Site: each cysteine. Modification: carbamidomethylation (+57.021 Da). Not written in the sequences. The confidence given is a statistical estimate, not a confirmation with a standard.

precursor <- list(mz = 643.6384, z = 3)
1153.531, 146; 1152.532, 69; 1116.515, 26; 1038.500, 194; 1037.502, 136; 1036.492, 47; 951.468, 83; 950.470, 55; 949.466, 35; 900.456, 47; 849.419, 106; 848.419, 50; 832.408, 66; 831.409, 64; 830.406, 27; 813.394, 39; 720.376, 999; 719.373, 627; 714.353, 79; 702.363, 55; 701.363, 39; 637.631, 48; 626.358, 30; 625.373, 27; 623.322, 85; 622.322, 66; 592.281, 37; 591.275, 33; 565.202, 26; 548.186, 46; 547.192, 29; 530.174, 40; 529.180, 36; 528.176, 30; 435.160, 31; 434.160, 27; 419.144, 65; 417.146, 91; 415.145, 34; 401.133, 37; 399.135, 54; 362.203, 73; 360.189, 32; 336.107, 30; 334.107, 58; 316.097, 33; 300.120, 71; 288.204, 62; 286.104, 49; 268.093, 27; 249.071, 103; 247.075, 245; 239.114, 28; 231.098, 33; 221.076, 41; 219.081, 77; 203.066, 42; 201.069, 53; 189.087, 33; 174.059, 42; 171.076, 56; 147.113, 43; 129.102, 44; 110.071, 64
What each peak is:
- imm. H, 110.07
- b2, 239.11
- y2, 288.20
- prec-H2O 3+, 637.63
- y6, 714.35
- y8, 900.46
Sequence: HTLSESSASESVSSHDIR (very likely)
Mods: none | Molecular formula: C77H125N25O33 | Theoretical neutral mass: 1927.8872 Da | Precursor error: +3.2 ppm | Intensity explained: 6% | Protein match: Serine/threonine/tyrosine-interacting-like protein 2 (Styxl2, Q148W8) | Precursor neutral mass: 1927.893 Da | Stretches of unproven order: H1-T2, L3-E10, S11-V12, S13-D16, I17-R18

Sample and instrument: Species: Mus musculus. The sample: material: primary myoblasts; genotype: floxed control (Tnf flox); time: 2 days differentiation; extract: cytoplasmic protein fraction. Digestion was done with trypsin. Instrument and fragmentation method: Orbitrap Exploris 480, HCD.